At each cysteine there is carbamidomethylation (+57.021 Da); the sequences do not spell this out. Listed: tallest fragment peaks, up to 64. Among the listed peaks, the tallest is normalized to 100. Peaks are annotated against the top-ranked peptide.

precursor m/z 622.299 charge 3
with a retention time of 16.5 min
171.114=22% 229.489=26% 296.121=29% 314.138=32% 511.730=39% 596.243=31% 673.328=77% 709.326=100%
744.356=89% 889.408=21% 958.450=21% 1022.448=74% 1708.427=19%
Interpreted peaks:
- 673.328: y6
- 744.356: y7 +A
- 958.450: y9 +DV
- 596.243: b6
- 709.326: b7 +I
- 1022.448: b10 +PTD
- 511.730: b10++
- 889.408: b9-H2O
- 171.114: int. VA
Candidates, best first:
* ATGNHDIPTDVASTNSHK, 90%
PTMs: none | Formula: C76H121N25O30 | Calculated mass: 1863.8711 Da | Share of listed intensity explained: 82% | Bond coverage: 6 of 17 | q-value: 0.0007 | Neutral mass: 1863.875 Da | Order not shown by the fragments: A1-D6, P8-T9, S13-K18

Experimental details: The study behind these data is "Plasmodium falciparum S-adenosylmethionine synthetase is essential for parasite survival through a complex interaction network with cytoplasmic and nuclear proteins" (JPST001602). Digest: trypsin. The fragmentation method was HCD.